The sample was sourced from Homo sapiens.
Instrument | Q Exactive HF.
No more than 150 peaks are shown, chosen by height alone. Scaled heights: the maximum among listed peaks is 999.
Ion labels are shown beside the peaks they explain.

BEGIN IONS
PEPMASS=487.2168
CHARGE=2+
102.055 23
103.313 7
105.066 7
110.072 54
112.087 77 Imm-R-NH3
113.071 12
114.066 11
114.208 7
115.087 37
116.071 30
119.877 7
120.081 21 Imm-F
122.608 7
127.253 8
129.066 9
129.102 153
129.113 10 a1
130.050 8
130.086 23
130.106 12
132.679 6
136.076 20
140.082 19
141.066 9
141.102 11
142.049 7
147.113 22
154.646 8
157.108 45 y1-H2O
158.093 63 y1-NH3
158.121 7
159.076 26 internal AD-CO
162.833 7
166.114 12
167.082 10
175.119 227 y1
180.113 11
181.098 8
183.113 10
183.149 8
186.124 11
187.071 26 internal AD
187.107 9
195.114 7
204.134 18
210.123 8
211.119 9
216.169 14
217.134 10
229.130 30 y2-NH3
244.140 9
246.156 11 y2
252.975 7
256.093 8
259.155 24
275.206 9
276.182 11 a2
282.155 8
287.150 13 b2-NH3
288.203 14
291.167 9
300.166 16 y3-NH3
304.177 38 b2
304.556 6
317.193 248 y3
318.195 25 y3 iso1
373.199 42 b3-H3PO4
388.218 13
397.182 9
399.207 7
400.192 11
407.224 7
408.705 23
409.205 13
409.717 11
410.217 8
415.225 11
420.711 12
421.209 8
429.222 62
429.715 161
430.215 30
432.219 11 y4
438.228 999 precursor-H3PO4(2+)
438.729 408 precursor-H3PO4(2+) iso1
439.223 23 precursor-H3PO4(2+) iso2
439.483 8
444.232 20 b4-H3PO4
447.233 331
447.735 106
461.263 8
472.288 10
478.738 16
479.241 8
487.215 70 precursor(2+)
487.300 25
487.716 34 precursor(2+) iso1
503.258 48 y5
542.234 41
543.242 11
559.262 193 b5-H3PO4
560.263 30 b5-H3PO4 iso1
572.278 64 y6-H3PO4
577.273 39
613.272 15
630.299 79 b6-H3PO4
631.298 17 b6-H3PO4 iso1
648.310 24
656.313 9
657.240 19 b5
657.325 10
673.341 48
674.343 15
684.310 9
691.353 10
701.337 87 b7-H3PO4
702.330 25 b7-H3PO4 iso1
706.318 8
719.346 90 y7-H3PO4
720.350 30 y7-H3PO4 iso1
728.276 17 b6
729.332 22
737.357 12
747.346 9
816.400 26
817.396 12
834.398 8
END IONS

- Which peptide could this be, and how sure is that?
  RFS[Phospho]ADAAR
Confidence: 0.99

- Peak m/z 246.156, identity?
  m/z 246.156 is labelled y2, which refers to the last 2 residues (AR), charge 1+.

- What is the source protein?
  Probable ATP-dependent RNA helicase DDX52 (DDX52, Q9Y2R4), residues 20 to 27.

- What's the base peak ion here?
  What appears at m/z 438.228 is precursor-H3PO4(2+), namely the whole peptide after loss of phosphoric acid.